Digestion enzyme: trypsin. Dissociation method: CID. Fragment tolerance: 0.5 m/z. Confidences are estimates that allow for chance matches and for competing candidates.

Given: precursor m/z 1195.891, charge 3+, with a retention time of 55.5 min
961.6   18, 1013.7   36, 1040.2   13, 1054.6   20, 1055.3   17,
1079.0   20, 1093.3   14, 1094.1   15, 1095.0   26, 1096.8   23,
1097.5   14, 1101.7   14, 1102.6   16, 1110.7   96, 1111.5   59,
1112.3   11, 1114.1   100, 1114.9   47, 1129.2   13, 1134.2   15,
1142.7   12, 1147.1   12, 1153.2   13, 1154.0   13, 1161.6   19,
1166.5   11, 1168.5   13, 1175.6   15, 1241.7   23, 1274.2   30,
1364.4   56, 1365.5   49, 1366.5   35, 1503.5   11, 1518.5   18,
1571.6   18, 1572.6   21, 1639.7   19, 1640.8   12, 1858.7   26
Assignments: no ion series assigned
Putative peptide: no confident match
Measured neutral mass: 3584.651 Da